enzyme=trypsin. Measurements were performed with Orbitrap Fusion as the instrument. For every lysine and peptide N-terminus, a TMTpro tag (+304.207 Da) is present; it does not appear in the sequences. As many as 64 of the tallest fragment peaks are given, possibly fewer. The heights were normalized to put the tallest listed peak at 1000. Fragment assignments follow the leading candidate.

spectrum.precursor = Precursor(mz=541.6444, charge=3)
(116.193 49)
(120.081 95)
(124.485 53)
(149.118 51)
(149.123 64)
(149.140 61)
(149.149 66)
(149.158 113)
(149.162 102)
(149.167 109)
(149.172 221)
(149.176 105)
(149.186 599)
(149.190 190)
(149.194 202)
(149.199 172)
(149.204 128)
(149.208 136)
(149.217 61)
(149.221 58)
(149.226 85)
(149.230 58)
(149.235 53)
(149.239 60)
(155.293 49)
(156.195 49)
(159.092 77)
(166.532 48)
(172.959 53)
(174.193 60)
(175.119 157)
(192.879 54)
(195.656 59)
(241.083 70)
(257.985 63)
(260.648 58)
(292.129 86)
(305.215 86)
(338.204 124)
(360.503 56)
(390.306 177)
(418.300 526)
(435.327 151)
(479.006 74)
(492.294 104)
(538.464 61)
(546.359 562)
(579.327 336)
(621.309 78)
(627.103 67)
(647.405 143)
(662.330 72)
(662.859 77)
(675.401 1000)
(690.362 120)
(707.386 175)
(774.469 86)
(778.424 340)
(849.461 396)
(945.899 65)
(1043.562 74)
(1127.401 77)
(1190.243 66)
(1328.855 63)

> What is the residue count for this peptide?
12 amino acid residues.

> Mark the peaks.
175.119: y1; 492.294: y4; 579.327: y5; 707.386: y6; 778.424: y7; 849.461: y8; 418.300: b1; 546.359: b2; 675.401: b3; 774.469: b4; 690.362: y6-NH3; 390.306: a1; 647.405: a3; 292.129: internal-SGF; 120.081: imm(F); 305.215: intact tag

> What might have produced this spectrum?
IQEVAAQSGFIR
Chance of being right: 0.99

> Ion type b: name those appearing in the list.
b1, b2, b3 and b4.

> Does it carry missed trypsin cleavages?
None were missed.